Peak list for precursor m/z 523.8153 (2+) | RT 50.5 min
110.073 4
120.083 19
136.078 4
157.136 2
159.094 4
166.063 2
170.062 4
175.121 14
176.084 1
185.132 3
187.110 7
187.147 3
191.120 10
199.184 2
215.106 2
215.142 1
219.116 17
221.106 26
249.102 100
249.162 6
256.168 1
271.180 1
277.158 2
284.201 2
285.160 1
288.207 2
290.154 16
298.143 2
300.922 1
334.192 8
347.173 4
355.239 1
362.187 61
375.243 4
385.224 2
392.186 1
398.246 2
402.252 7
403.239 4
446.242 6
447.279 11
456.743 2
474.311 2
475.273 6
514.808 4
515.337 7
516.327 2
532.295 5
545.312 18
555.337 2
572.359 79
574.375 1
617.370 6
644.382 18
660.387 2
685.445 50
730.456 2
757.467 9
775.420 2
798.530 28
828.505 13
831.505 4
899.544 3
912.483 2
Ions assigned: 110.07 immonium H | 175.12 y1+ | 221.11 a2+ | 249.10 b2+ | 271.18 y2-NH3+ | 284.20 internal LIG | 285.16 internal GLN | 288.21 y2+ | 334.19 a3+ | 362.19 b3+ | 385.22 y3-NH3+ | 398.25 internal IGLN | 402.25 y3+ | 447.28 a4+ | 475.27 b4+ | 514.81 p-H2O++ | 515.34 y4+ | 532.30 b5+ | 555.34 y5-NH3+ | 572.36 y5+ | 685.45 y6+ | 798.53 y7+
ID: (pyro)-QHLIGLNIR
How sure: 99%
Calculated monoisotopic mass: 1045.6033 Da; Mass error: +12.2 ppm; Matched intensity: 66%; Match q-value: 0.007; Taxon: Carnobacterium divergens; Measured neutral mass: 1045.616 Da; Order not shown by the fragments: Q1-H2
Probable second peptide in the scan: FAALVVVGDR/2 at m/z 523.81, with 219.12 b2+ | 290.15 b3+ | 347.17 y3+ | 403.24 b4+ | 446.24 y4+ | 545.31 y5+ | 644.38 y6+ | 757.47 b8+ | 828.51 y8+ | 899.54 y9+

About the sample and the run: Sample details: material: bacterial cells; medium: meat simulation medium; time: exponential growth phase. Protease: trypsin. Tandem mass spectra were obtained on Q Exactive HF-X by means of HCD fragmentation.